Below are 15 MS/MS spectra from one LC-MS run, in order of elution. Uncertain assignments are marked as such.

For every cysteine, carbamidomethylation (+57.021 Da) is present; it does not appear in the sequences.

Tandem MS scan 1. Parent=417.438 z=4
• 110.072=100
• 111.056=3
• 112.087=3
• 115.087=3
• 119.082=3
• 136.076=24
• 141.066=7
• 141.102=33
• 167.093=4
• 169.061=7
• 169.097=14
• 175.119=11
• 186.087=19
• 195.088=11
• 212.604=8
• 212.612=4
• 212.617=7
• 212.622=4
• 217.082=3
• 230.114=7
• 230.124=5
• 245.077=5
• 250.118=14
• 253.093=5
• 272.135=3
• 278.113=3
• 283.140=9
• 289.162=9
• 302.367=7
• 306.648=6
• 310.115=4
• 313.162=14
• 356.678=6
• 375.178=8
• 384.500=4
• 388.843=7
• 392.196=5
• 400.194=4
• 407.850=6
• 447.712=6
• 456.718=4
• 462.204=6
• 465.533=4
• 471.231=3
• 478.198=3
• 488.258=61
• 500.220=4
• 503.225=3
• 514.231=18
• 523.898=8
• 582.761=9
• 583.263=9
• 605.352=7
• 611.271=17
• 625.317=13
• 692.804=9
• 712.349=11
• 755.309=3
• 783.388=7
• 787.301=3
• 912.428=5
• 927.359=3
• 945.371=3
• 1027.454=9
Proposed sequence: PANYGHDEASHAQNR
Probability: 99%
Matched intensity: 84% | Bonds covered: 13 of 14
Peak labels: immonium H 110.07, y4 488.26, a2 141.10, immonium Y 136.08, int AN 186.09, y9^2 514.23, y11^2 611.27, y5^2 313.16, b2 169.10, int NY-CO 250.12, y5 625.32, y6 712.35, y1 175.12, int GH 195.09, b3 283.14, y2 289.16, y9 1027.45, y12^2 692.80, y10^2 13C 583.26, y10^2 582.76, y14^3 523.90, y10^3 388.84, y7 783.39, y12^3 462.20, y6^2 356.68, y11^3 407.85, y8-H2O^2 447.71, y8 912.43, int HD 253.09, int DE 245.08, y7^2 392.20, y8^2 456.72, int GH-CO 167.09, y3-NH3 400.19, int GHD 310.12, y13^3 500.22, int NY 278.11, int DE-CO 217.08, b9^2 478.20, b5 503.23, y2-NH3 272.14, y4-NH3 471.23, b7 755.31, immonium R-NH3 112.09

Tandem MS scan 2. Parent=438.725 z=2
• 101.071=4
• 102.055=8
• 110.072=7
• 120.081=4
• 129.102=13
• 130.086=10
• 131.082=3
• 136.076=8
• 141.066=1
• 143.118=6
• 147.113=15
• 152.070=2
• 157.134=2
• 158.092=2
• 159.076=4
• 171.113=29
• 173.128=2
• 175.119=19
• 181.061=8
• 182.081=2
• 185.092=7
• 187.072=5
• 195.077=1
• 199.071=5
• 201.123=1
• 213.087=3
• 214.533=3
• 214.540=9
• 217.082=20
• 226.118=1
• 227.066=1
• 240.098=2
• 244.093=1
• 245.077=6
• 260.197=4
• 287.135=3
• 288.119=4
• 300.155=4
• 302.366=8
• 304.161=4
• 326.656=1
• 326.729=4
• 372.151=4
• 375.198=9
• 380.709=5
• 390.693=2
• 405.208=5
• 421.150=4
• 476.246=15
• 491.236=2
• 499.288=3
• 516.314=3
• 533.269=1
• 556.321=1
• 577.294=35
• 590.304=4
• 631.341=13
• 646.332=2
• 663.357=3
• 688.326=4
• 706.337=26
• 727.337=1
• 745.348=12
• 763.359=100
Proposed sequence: IGETTAER
Probability: 99%
Matched intensity: 57% | Bonds covered: 7 of 7
Peak labels: y7 763.36, y5 577.29, b2 171.11, y6 706.34, y1 175.12, y4 476.25, y7-H2O 745.35, y3 375.20, immonium E 102.06, a2 143.12, int GE 187.07, b3 300.16, y2 304.16, int GE-CO 159.08, int GET 288.12, y6-H2O 688.33, y2-NH3 287.14, y1-NH3 158.09

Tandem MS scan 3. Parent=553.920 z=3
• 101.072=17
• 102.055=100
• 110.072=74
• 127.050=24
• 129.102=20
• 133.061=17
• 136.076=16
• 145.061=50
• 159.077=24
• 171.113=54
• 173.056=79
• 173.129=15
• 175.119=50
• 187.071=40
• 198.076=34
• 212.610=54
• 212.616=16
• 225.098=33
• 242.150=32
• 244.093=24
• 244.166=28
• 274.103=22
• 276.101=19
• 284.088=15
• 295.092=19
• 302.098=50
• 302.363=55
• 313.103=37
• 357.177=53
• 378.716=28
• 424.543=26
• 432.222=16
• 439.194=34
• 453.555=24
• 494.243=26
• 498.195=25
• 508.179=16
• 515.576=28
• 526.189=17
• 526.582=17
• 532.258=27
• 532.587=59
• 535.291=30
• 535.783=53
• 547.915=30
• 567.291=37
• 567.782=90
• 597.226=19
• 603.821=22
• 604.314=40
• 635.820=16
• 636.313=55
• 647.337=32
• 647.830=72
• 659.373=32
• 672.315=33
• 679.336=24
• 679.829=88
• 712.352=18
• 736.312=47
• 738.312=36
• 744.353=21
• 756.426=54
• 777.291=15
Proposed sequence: DGESHAVIRDEM[Oxidation]Q[Deamidated]R
Probability: 75%
Close rivals: anything else [25%]
Peak labels: immonium E 102.06, y9^2 567.78, y11^2 679.83, b2 173.06, immonium H 110.07, y11-CH4SO^2 647.83, precursor-CH4SO^3 532.59, y10^2 636.31, y9-CH4SO^2 535.78, a2 145.06, b3 302.10, y1 175.12, y10-CH4SO^2 604.31, precursor-H2O^3 547.92, y13^3 515.58, a5 498.20, y11^3 453.56, a3 274.10, y12^2 744.35, b6 597.23, y12-CH4SO^2 712.35, b5 526.19, b5-H2O 508.18, b3-H2O 284.09

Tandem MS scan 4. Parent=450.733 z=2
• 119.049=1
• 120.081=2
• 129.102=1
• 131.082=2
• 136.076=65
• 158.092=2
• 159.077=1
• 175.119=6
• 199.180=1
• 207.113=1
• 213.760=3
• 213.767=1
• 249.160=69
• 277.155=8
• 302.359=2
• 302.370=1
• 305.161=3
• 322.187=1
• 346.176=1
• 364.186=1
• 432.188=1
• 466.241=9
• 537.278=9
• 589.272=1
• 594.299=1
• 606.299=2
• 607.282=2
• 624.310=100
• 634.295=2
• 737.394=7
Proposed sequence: YISAGSFR
Probability: 99%
Matched intensity: 94% | Bonds covered: 6 of 7
Peak labels: y6 624.31, a2 249.16, immonium Y 136.08, y4 466.24, y5 537.28, b2 277.16, y7 737.39, y1 175.12, y2-NH3 305.16, y6-H2O 606.30, immonium F 120.08, y6-NH3 607.28, int SA-CO 131.08, y1-NH3 158.09, b3-H2O 346.18, int SA 159.08, b3 364.19, y2 322.19

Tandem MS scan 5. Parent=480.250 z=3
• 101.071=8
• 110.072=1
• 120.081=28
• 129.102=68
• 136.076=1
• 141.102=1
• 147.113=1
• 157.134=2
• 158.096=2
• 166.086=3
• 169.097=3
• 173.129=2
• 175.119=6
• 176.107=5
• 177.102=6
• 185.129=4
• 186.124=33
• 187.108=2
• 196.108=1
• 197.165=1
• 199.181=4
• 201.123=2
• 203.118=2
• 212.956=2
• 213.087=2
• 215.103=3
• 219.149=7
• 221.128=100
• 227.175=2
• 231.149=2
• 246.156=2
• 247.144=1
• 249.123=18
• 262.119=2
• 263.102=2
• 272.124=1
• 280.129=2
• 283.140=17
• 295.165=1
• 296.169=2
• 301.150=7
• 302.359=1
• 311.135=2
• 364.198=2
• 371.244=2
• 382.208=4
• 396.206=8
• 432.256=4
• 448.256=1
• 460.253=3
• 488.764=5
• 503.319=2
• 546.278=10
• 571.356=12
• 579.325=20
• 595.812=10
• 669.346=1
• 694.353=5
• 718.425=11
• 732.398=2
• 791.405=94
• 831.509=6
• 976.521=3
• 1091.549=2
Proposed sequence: TFVDGKPDFSVAR
Probability: 99%
Matched intensity: 67% | Bonds covered: 11 of 12
Peak labels: a2 221.13, y7 791.41, int GK 186.12, immonium F 120.08, y5 579.33, b2 249.12, y10^2 546.28, y11^2 595.81, y7^2 396.21, int DGK 301.15, int FV-CO 219.15, y1 175.12, y9^2 488.76, y6 694.35, y4 432.26, y9 976.52, int SV-H2O 169.10, int VD 215.10, y8^2 460.25, int SV 187.11, y10 1091.55, y2 246.16, int DF 263.10, int PD 213.09, int VDG 272.12, int FV 247.14, y12^2 669.35

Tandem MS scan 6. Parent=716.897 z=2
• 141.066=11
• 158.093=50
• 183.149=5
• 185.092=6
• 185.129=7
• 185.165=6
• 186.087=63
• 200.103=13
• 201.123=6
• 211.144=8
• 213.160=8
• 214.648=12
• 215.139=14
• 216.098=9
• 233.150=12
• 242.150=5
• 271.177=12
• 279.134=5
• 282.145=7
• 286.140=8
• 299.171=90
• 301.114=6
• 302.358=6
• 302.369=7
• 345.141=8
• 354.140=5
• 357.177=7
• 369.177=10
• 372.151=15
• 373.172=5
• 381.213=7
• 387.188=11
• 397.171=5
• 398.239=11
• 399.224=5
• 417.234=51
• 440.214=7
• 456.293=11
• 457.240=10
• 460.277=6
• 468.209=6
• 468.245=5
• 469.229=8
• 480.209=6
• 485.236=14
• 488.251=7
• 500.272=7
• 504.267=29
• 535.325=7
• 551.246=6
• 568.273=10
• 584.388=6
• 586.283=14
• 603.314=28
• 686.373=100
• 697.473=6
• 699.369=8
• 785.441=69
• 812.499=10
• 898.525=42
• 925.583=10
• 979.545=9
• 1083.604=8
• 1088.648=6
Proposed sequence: TNEYLN[Deamidated]IKPAIR
Probability: 85%
Close rivals: anything else [15%]
Matched intensity: 14% | Bonds covered: 7 of 11
Peak labels: y1-NH3 158.09, y2-NH3 271.18, y4 456.29, y7-NH3^2 398.24, y8 925.58, y7 812.50, b2 216.10, b3 345.14, y6 697.47, y5 584.39, y9 1088.65

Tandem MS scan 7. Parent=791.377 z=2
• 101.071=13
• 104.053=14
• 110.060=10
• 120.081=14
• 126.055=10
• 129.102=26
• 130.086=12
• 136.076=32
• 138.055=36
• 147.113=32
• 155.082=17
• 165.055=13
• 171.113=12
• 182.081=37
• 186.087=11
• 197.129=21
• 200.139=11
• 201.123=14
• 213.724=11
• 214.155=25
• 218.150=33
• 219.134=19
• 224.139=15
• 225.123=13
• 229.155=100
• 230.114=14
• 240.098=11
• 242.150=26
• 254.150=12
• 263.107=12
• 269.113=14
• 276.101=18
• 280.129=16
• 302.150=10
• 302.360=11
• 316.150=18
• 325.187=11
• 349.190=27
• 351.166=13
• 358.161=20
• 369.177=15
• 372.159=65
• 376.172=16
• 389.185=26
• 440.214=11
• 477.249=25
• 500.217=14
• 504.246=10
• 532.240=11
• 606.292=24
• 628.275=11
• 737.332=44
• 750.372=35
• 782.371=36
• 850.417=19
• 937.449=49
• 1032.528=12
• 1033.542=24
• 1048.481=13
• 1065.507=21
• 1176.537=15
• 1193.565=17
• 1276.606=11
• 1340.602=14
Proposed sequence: QLM[Oxidation]QQSIMQ[Deamidated]QMAK
Probability: 95%
Matched intensity: 52% | Bonds covered: 11 of 12
Peak labels: b3-NH3 372.16, y8 937.45, y6 737.33, precursor-H2O^2 782.37, y2 218.15, y1 147.11, y3 349.19, y1-H2O 129.10, b3 389.19, b2 242.15, a2 214.16, y4 477.25, y5 606.29, y9 1065.51, y7 850.42, int M[Oxidation]Q 276.10, y10 1193.57, b2-H2O 224.14, y10-NH3 1176.54, y2-NH3 201.12, y11 1340.60, immonium M 104.05, b4-NH3 500.22, b2-NH3 225.12, y9-NH3 1048.48, a1 101.07, y1-NH3 130.09, y11-CH4SO 1276.61, y2-H2O 200.14, b3-CH4SO 325.19, b5-NH3 628.28

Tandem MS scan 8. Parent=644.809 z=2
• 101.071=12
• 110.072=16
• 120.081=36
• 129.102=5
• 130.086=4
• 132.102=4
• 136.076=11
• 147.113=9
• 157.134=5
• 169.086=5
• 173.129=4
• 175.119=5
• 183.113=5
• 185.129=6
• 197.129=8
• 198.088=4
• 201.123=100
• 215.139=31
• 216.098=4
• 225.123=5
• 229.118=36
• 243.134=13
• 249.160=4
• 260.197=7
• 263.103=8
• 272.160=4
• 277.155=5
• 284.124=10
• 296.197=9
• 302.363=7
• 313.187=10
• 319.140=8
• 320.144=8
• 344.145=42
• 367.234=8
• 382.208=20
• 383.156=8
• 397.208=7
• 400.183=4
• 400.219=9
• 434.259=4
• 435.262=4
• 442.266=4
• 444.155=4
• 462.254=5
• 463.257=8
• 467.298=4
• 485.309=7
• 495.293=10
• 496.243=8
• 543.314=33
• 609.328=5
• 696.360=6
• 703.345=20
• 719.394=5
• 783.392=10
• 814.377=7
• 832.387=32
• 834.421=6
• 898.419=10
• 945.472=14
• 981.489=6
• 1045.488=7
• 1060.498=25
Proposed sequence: DLDIECPGEIK
Probability: 99%
Matched intensity: 54% | Bonds covered: 7 of 10
Peak labels: a2 201.12, b3 344.15, b2 229.12, y5 543.31, y7 832.39, int IE-CO 215.14, y9 1060.50, y6 703.35, y8 945.47, int IE 243.13, int PGE 284.12, y1 147.11, y2 260.20, y7-H2O 814.38, int PGEI 397.21, int IE-H2O 225.12, y1-H2O 129.10, int ECPG 444.16, y1-NH3 130.09, y5^2 272.16

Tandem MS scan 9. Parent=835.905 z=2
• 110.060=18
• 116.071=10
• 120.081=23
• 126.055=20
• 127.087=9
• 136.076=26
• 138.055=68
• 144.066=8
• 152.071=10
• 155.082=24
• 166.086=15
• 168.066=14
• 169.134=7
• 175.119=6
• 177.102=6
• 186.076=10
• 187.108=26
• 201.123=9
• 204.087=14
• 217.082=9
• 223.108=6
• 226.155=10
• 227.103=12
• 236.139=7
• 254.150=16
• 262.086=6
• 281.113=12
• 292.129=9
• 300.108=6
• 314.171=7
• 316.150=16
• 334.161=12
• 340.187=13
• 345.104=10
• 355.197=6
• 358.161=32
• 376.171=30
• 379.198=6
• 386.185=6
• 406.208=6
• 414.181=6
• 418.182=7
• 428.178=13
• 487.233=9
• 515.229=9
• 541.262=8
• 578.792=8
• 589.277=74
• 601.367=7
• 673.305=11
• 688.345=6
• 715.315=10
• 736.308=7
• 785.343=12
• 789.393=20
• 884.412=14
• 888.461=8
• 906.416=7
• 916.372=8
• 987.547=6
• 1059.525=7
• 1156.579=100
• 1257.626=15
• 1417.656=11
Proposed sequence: GPVCTPGNVTVPCE[Methyl]R[Methyl]
Probability: 90%
Matched intensity: 37% | Bonds covered: 9 of 14
Peak labels: y10 1156.58, y4 589.28, b2 155.08, y6 789.39, b3 254.15, y11 1257.63, y12 1417.66, a3 226.16, a2 127.09, b5 515.23, a5 487.23, y7 888.46, y10^2 578.79, b3-H2O 236.14, y9 1059.53, y5 688.35, a4 386.19, b4 414.18

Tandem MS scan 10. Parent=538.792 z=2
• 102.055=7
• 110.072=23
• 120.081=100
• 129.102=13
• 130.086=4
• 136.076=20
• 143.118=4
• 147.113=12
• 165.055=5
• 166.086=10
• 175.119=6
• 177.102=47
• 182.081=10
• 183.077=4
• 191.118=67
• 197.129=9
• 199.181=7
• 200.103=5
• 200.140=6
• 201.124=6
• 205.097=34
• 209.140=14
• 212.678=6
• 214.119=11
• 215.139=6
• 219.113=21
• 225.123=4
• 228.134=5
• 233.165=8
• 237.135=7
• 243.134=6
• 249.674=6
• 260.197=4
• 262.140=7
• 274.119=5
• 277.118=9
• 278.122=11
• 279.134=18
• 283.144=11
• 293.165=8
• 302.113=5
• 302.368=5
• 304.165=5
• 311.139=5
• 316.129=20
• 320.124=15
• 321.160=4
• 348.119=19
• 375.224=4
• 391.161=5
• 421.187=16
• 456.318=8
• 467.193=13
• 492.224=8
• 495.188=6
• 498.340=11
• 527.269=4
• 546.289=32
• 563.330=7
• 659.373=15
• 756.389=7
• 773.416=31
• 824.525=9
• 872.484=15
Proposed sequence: GFVNIGNLDK
Probability: 99%
Matched intensity: 39% | Bonds covered: 7 of 9
Peak labels: immonium F 120.08, a2 177.10, b2 205.10, y5 546.29, y7 773.42, y6 659.37, y8 872.48, y1-H2O 129.10, y1 147.11, y2 262.14, y7-NH3 756.39, b3 304.17, y1-NH3 130.09, y3 375.22

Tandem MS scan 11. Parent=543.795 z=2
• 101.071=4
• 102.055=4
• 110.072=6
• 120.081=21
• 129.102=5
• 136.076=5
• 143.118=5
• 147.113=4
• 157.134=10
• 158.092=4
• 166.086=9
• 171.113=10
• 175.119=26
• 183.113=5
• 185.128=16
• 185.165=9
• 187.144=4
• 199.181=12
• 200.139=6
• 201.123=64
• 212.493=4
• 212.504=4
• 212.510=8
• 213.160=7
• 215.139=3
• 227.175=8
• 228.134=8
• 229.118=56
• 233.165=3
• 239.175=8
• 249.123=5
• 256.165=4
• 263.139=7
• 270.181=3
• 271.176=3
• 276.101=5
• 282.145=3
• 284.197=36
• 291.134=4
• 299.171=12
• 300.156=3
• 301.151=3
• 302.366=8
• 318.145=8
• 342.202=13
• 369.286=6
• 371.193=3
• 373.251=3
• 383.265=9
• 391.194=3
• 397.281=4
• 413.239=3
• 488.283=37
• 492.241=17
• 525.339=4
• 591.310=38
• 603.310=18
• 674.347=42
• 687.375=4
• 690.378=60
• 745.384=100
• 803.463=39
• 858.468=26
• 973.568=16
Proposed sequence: DLIAADGLE[Methyl]R
Probability: 90%
Matched intensity: 52% | Bonds covered: 6 of 9
Peak labels: y7 745.38, a2 201.12, b2 229.12, y6 674.35, y4 488.28, y1 175.12, y8 858.47, y5 603.31, int IA 185.13, b3 342.20, int LI-CO 199.18, int IA-CO 157.13, int GL 171.11, int LI 227.18, int GL-CO 143.12, int IAA 256.17, y1-NH3 158.09, b4 413.24, int IAAD 371.19, y2-NH3 301.15

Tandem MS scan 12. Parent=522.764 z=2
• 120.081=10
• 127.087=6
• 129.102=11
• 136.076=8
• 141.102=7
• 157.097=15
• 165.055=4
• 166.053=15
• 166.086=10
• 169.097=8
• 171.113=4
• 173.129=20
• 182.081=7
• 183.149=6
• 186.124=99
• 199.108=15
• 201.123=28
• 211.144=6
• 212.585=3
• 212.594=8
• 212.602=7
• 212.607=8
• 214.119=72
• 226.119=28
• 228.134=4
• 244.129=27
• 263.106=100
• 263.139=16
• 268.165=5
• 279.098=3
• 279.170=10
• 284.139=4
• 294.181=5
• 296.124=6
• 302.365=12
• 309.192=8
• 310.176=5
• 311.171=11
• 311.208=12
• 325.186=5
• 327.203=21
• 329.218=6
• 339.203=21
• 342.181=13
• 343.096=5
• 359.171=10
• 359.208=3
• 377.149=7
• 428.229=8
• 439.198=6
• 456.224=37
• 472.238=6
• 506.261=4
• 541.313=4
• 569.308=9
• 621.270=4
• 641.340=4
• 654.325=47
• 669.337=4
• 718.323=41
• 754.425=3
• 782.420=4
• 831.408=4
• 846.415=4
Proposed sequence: TPDGKPWPF
Probability: 55%
Close rivals: anything else [45%]
Peak labels: y2 263.14, b2 199.11, immonium F 120.08, y1 166.09, y8^2 472.24, b3-H2O 296.12, y7 846.42, a2 171.11

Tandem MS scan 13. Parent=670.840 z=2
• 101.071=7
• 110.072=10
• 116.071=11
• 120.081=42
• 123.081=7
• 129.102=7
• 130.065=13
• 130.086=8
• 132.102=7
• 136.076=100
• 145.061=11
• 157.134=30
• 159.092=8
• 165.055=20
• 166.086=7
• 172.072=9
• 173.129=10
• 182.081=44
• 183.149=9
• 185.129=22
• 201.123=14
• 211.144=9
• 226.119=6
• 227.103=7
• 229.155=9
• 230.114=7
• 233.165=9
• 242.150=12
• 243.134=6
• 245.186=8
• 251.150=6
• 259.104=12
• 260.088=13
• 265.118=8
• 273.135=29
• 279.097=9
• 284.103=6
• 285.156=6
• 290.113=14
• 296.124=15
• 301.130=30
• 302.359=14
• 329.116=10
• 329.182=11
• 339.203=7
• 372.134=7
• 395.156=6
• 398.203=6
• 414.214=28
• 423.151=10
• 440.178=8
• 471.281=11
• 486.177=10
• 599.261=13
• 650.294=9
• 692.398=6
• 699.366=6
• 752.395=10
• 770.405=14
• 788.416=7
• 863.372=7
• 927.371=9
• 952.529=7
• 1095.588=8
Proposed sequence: ALGSSLTSALSGNY
Probability: 99%
Matched intensity: 36% | Bonds covered: 7 of 13
Peak labels: immonium Y 136.08, y1 182.08, a2 157.13, b2 185.13, y2 296.12, b9-H2O 770.41, b3 242.15, int SGN 259.10, b4 329.18, y4-NH3 423.15, y2-NH3 279.10, y4 440.18, b9 788.42, b5-H2O 398.20, b8-H2O 699.37

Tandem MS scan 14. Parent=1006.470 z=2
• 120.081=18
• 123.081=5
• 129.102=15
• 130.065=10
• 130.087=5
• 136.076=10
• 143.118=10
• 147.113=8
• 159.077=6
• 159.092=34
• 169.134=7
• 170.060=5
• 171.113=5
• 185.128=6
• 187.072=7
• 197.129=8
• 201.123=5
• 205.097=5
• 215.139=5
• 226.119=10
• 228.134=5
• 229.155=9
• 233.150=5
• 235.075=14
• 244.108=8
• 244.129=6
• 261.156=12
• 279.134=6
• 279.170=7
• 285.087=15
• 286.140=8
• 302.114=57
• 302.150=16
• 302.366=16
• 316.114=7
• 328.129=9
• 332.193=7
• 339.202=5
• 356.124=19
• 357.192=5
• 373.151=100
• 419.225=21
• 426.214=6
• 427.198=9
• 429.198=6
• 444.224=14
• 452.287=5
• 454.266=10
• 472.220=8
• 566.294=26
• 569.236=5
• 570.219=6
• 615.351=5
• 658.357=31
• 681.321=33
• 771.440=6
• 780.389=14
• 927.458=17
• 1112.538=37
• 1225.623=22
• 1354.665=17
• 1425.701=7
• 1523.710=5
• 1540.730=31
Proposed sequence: WDAVN[Deamidated]AELGQFVDFSANK
Probability: 99%
Matched intensity: 66% | Bonds covered: 15 of 17
Peak labels: b3 373.15, b2 302.11, y10 1112.54, immonium W 159.09, y6 681.32, y14 1540.73, y5 566.29, y11 1225.62, y4 419.23, immonium F 120.08, y12 1354.67, y8 927.46, y1-H2O 129.10, a4 444.22, y7 780.39, y2 261.16, int AV-CO 143.12, int DAV 286.14, y1 147.11, b4 472.22, y13 1425.70, y3 332.19, int N[Deamidated]AE 316.11, int DA 187.07, b5-NH3 570.22, y2-NH3 244.13, int SA 159.08, int N[Deamidated]AEL 429.20, int AV 171.11, y1-NH3 130.09, b5-H2O 569.24, y14-NH3 1523.71

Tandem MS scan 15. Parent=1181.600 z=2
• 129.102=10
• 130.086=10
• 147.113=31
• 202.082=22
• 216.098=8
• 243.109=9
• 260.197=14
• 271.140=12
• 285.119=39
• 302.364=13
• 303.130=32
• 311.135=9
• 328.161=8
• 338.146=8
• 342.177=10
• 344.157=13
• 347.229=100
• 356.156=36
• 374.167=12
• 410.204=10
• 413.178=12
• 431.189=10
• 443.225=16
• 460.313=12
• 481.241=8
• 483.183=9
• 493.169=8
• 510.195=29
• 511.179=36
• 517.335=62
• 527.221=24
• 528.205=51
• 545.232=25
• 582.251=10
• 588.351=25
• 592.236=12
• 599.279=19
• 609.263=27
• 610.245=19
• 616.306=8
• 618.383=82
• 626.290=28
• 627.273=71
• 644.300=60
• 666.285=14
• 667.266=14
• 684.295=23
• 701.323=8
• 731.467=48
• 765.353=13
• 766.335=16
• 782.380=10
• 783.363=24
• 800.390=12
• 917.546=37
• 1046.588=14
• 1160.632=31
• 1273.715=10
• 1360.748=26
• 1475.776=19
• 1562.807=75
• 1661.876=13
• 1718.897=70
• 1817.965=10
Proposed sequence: SNTAGNVGVSDSLNEWLTGISIK
Probability: 99%
Matched intensity: 80% | Bonds covered: 21 of 22
Peak labels: y3 347.23, y6 618.38, y14 1562.81, b7-NH3 627.27, y16 1718.90, y5 517.34, b7 644.30, b6-NH3 528.21, y7 731.47, b3-H2O 285.12, y8 917.55, b4-H2O 356.16, b3 303.13, y10 1160.63, y1 147.11, b7-H2O 626.29, y12 1360.75, b6 545.23, b6-H2O 527.22, b9-NH3 783.36, b8-NH3 684.30, b2 202.08, y13 1475.78, y9 1046.59, y2 260.20, int NTAG 344.16, y15 1661.88, b4 374.17, int GNV 271.14, b5-H2O 413.18, y4 460.31, b9 800.39, y17 1817.97, y11 1273.72, int AGNV 342.18, y1-NH3 130.09, y1-H2O 129.10, b5 431.19, b9-H2O 782.38, int AGN 243.11, int GNVG 328.16, b8 701.32, int NT 216.10, a7 616.31

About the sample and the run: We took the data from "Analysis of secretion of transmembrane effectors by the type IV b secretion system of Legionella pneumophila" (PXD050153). Derived from Legionella pneumophila. The study asks how transmembrane-domain effectors of Legionella pneumophila are secreted by the type IVb (Dot/Icm) secretion system. Bacterial crude membranes were separated on a sucrose density gradient into 12 fractions, and fractions were analysed by in-gel digestion and LC-MS/MS to profile effector localisation. Some inner membrane samples were urea-extracted before analysis. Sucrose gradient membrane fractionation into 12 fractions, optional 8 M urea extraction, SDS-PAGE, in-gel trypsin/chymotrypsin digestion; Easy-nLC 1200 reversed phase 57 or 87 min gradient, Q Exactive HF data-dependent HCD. Proteins were proteolysed with trypsin. Acquired with HCD fragmentation.